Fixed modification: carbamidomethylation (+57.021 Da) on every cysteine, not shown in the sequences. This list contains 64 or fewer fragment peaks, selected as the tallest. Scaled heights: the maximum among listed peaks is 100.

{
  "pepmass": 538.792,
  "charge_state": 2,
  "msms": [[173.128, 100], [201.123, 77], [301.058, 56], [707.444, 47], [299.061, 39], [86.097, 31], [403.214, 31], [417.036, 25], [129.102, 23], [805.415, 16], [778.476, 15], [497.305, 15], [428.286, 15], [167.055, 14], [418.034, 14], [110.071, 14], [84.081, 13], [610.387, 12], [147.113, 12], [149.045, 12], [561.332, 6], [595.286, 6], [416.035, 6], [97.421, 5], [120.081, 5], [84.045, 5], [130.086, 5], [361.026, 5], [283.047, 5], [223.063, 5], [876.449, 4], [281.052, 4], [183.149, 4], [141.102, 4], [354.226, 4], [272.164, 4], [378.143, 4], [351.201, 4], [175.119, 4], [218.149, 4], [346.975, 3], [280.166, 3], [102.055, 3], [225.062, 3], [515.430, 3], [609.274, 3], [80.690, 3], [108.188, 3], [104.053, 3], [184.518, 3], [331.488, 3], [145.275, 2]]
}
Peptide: SLAPIS[Phospho]PLAK 99%
Share of listed intensity explained: 62%
Backbone bonds with an ion: 6 of 9
Neutral mass: 1075.569 Da
What each peak is:
- 84.081: immonium K-NH3
- 86.097: immonium L/I
- 129.102: y1-H2O
- 130.086: y1-NH3
- 147.113: y1
- 173.128: a2
- 201.123: b2
- 218.149: y2
- 272.164: b3
- 351.201: b4-H2O
- 354.226: y7-H3PO4 2+
- 378.143: int. PIS[Phospho]
- 403.214: y7 2+
- 428.286: y4
- 497.305: y5-H3PO4
- 595.286: y5
- 610.387: y6-H3PO4
- 707.444: y7-H3PO4
- 778.476: y8-H3PO4
- 805.415: y7
- 876.449: y8

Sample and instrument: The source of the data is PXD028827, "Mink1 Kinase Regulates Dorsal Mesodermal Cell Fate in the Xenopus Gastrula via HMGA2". organism=Xenopus tropicalis. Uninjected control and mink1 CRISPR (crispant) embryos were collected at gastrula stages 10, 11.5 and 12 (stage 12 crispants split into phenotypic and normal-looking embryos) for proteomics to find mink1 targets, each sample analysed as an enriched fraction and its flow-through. Sample details: material: whole embryo lysate, soluble fraction; genotype: wild type; treatment: uninjected control; time: stage 10. Spectra from LTQ Orbitrap Elite.